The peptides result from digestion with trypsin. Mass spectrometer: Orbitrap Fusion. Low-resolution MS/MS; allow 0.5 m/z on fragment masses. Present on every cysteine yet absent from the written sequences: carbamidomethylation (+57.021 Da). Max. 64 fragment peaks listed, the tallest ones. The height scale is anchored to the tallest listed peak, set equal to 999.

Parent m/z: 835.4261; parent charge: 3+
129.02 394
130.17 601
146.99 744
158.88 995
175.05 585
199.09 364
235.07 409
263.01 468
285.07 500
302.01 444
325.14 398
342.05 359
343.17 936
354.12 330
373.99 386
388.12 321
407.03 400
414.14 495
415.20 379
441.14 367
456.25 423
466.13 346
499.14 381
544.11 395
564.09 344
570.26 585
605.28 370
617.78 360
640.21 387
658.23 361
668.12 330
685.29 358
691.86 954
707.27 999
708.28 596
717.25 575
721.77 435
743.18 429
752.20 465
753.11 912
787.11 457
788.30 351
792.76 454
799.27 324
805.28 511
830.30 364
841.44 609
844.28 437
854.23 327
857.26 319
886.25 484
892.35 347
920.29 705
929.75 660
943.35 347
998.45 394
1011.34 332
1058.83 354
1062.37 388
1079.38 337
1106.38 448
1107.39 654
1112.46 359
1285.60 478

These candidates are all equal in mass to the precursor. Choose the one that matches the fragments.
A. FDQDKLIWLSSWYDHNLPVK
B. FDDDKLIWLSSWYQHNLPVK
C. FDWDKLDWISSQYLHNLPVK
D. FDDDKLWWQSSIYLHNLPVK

Candidate C: FDWDKLDWISSQYLHNLPVK. b and y ions that find a matching peak: 9 for A, 10 for B, 14 for C and 12 for D.

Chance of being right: 99%
Peak identities: [(129.02, "y1-H2O"), (146.99, "y1"), (158.88, "immonium W"), (235.07, "a2"), (263.01, "b2"), (325.14, "y3-H2O"), (343.17, "y3"), (456.25, "y4"), (564.09, "b4"), (570.26, "y5"), (707.27, "y6"), (708.28, "y6 13C"), (792.76, "y13++"), (805.28, "b6"), (920.29, "b7"), (1106.38, "b8"), (1285.60, "y11")]